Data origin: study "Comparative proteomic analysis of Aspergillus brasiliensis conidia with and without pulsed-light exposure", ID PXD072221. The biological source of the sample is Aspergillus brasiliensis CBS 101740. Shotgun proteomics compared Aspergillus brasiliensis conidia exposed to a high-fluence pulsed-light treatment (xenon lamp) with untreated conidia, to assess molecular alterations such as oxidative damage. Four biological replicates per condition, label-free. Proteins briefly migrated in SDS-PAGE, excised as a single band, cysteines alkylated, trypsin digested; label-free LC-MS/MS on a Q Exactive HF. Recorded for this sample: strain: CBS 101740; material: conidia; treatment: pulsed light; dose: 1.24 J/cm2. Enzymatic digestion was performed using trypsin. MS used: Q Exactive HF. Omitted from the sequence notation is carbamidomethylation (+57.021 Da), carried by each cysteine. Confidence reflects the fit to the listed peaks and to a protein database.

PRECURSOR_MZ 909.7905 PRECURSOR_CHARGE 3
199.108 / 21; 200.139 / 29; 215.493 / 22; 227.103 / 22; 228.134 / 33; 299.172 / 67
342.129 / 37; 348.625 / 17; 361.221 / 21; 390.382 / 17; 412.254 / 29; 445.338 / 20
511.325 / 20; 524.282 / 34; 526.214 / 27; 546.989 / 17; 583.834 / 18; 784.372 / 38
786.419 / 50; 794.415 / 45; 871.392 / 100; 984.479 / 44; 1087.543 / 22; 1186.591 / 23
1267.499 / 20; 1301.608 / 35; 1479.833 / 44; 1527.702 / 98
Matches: {"NLALVGQYVEIPEDTTLSMEYSVR": "almost certain, 99%"}
Mods: none
Calculated mass: 2726.3473 Da
Intensity explained: 67%
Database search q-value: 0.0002
Organism: Aspergillus brasiliensis
Residues the ladder does not order: N1-L2, G6-I11, P12-E13, M19-E20, S22-R24
Fragment assignments:
199.108	internal-PE-CO
200.139	a2
227.103	internal-PE
228.134	b2
299.172	b3
342.129	internal-PED
361.221	y3
412.254	b4
511.325	b5
524.282	y4
784.372	y6
871.392	y7
984.479	y8
1186.591	y10
1301.608	y11
1527.702	y13